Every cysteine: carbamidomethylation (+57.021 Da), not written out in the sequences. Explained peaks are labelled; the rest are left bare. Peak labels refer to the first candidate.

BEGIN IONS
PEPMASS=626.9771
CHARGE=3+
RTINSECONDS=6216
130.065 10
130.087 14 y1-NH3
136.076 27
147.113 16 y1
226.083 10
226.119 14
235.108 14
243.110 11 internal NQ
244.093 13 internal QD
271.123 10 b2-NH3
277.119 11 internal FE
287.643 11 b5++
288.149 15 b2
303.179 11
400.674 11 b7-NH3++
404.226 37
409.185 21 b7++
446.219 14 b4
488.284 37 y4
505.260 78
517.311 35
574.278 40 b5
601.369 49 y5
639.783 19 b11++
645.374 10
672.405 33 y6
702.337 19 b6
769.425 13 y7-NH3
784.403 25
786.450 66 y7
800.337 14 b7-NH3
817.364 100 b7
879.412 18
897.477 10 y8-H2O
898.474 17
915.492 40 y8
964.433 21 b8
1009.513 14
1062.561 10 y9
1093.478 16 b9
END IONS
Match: MRASQQDFENALNQVK
Reliability: 99%
Other contenders: none close
Modifications: none; Chemical formula: C78H127N25O27S; Calculated monoisotopic mass: 1877.9054 Da; Error: +2.2 ppm; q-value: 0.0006; Measured neutral mass: 1877.909 Da; Termini: one end was not made by the enzyme

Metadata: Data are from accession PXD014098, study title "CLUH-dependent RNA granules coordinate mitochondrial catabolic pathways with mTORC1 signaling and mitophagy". Organism: Mus musculus. Recorded for this sample: material: primary hepatocytes; genotype: liver-specific Cluh knockout. The digesting enzyme was trypsin. For these measurements the instrument was Q Exactive and fragmentation was done by HCD.